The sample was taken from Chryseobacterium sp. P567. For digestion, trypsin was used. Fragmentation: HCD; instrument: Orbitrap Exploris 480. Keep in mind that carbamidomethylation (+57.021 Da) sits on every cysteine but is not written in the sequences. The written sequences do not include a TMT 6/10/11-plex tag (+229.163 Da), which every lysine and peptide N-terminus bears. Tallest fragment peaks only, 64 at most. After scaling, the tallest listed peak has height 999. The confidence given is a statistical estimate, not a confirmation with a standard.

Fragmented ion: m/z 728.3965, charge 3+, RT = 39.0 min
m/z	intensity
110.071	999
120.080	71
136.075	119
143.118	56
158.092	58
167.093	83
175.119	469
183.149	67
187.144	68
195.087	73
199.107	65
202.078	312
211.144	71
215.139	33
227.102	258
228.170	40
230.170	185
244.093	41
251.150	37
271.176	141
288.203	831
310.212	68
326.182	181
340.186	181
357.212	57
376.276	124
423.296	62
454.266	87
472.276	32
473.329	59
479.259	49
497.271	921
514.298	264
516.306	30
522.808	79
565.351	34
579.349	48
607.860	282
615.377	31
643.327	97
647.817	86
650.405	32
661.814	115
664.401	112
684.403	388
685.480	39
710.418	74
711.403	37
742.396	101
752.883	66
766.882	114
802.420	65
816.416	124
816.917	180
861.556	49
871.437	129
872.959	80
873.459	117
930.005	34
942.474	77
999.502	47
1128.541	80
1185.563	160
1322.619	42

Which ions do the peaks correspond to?
326.182 y3 | 861.556 y8 | 643.327 b3 | 742.396 b4 | 871.437 b5 | 942.474 b6 | 999.502 b7 | 1128.541 b8 | 1185.563 b9 | 1322.619 b10 | 661.814 b10(2+) | 766.882 b12(2+) | 816.416 b13(2+) | 872.959 b14(2+) | 244.093 int. GEG | 310.212 int. PLV | 423.296 int. PLVL | 110.071 H immonium | 136.075 Y immonium | 230.170 tag ion | 816.917 b13(2+)+i | 873.459 b14(2+)+i

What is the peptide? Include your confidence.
{"YSYVEAGEGHPLVLLHGL": 0.99}

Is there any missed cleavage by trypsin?
None.

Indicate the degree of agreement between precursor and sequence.
The error is +2.3 ppm, given a calculated m/z of 728.3948.